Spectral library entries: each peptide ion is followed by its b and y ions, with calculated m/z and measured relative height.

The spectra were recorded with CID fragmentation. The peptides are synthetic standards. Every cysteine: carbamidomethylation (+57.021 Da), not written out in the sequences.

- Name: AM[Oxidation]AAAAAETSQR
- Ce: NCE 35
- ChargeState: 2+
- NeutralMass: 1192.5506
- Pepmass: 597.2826
      M/Z      Int. assignment
=============================
 175.1190         3        y1
 219.0798         2        b2
 290.1169        10        b3
 303.1775        15        y2
 361.1540        15        b4
 390.2096        41        y3
 432.1911        54        b5
 488.2463        11    y10 2+
 491.2572        57        y4
 503.2282        63        b6
 561.7640         4    y11 2+
 574.2654        43        b7
 620.2998        61        y5
 691.3369       100        y6
 703.3079        35        b8
 762.3741        96        y7
 804.3557        36        b9
 833.4112        32        y8
 891.3876         8       b10
 904.4483        28        y9
1019.4462         9       b11

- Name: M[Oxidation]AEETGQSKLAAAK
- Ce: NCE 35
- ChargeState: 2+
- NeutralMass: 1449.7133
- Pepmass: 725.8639
      M/Z      Int. assignment
=============================
 218.1499        11        y2
 219.0798        11        b2
 289.1870        17        y3
 344.7213         2     y7 2+
 348.1224        23        b3
 360.2242        26        y4
 437.2613         4     y9 2+
 473.3082        30        y5
 477.1650        19        b4
 487.7851         8    y10 2+
 489.7135         4     b9 2+
 546.2555         4    b10 2+
 552.3064        21    y11 2+
 578.2126        13        b5
 581.7740        17    b11 2+
 601.4032        23        y6
 616.8277        57    y12 2+
 635.2341        13        b6
 652.8112        19    b13 2+
 688.4352        49        y7
 763.2927        15        b7
 816.4938        30        y8
 850.3247         8        b8
 873.5153        89        y9
 974.5629       100       y10
 978.4197         9        b9
1091.5038        19       b10
1103.6055        47       y11
1162.5409        19       b11
1232.6481        25       y12
1233.5780        30       b12
1303.6852        11       y13
1304.6151        28       b13

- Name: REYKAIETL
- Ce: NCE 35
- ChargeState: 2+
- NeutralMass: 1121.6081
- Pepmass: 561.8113
      M/Z      Int. assignment
=============================
 233.1496        32        y2
 286.1510        10        b2
 324.6768         3     b5 2+
 362.1922        13        y3
 381.2189        16     b6 2+
 445.7402        34     b7 2+
 449.2143        23        b3
 475.2762         6        y4
 483.7608         5     y8 2+
 496.2640        94     b8 2+
 546.3134         8        y5
 577.3093        37        b4
 648.3464        31        b5
 674.4083         5        y6
 761.4304       100        b6
 837.4716         8        y7
 890.4730        81        b7
 966.5142         3        y8
 991.5208         3        b8

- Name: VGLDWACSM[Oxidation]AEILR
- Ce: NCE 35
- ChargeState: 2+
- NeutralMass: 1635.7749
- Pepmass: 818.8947
      M/Z      Int. assignment
=============================
 270.1812         2        b3
 288.2030        12        y2
 385.2082        17        b4
 401.2871        23        y3
 418.2207         1     y7 2+
 498.2361         4     y8 2+
 530.3297        21        y4
 533.7546         2     y9 2+
 571.2875        17        b5
 601.3668        25        y5
 626.7943        13    y10 2+
 642.3246        20        b6
 684.3077        42    y11 2+
 740.8498         8    y12 2+
 748.4022        15        y6
 769.3605         7    y13 2+
 802.3552        15        b7
 835.4342        43        y7
 889.3873         5        b8
 995.4648       100        y8
1036.4226         6        b9
1066.5020       100        y9
1107.4598         9       b10
1236.5023        18       b11
1252.5813        46       y10
1349.5864        15       b12
1367.6083        14       y11
1462.6705        11       b13

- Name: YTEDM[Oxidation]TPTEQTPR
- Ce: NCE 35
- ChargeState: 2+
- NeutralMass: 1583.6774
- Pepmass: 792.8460
      M/Z      Int. assignment
=============================
 272.1717         9        y2
 373.2194        14        y3
 394.1609         2        b3
 501.2780        14        y4
 509.1878         8        b4
 538.7557         1     y9 2+
 596.2692         1    y10 2+
 630.3206         8        y5
 656.2232         9        b5
 660.7905        12    y11 2+
 711.3143         8    y12 2+
 731.3682         5        y6
 757.2709        22        b6
 828.4210       100        y7
 929.4687        33        y8
 955.3713         2        b8
1076.5040        16        y9
1084.4139         6        b9
1191.5310        15       y10
1212.4725        10       b10
1313.5201        10       b11
1320.5736         5       y11

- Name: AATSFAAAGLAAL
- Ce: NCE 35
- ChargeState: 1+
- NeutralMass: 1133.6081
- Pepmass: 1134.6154
      M/Z      Int. assignment
=============================
 515.3188         2        y6
 586.3559         2        y7
 620.3038         3        b7
 657.3930         1        y8
 691.3409         7        b8
 748.3624         8        b9
 804.4614         1        y9
 861.4465        38       b10
 932.4836        73       b11
1003.5208       100       b12

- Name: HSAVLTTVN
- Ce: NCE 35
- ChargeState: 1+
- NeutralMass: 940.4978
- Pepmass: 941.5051
      M/Z      Int. assignment
=============================
 296.1353         2        b3
 395.2037         9        b4
 508.2878        18        b5
 547.3086         2        y5
 609.3355        16        b6
 646.3770         5        y6
 710.3832        17        b7
 717.4141         2        y7
 809.4516       100        b8

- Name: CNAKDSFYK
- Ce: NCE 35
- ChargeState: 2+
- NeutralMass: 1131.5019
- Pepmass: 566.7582
      M/Z      Int. assignment
=============================
 275.0808        22        b2
 310.1761        28        y2
 346.1180        25        b3
 412.1738         3     b7 2+
 429.7214         6     y7 2+
 457.2445        14        y3
 474.2129         6        b4
 486.7429        19     y8 2+
 544.2766       100        y4
 589.2399        39        b5
 659.3035        50        y5
 676.2719         3        b6
 787.3985        42        y6
 823.3403        25        b7
 858.4356        56        y7
 972.4785         3        y8
 986.4036        36        b8

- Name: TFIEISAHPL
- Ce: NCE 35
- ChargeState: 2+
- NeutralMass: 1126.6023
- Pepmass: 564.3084
      M/Z      Int. assignment
=============================
 229.1547        22        y2
 249.1234        42        b2
 362.2074        20        b3
 366.2136        11        y3
 437.2507        26        y4
 440.2504        35     y8 2+
 450.2347         4     b8 2+
 491.2500        28        b4
 498.7611        51     b9 2+
 513.7845         6     y9 2+
 524.2827        73        y5
 604.3341        33        b5
 637.3668        38        y6
 691.3661        15        b6
 762.4033         5        b7
 766.4094        59        y7
 879.4935       100        y8
 899.4622        51        b8
 996.5149         2        b9

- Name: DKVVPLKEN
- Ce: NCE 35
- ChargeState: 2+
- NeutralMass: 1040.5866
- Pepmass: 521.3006
      M/Z      Int. assignment
=============================
 244.1292        16        b2
 343.1976        23        b3
 390.1983         3        y3
 442.2660        60        b4
 455.2738        22     b8 2+
 463.7871        22     y8 2+
 503.2824        16        y4
 600.3351       100        y5
 652.4028         4        b6
 699.4036        54        y6
 780.4978         6        b7
 798.4720        33        y7
 909.5404         3        b8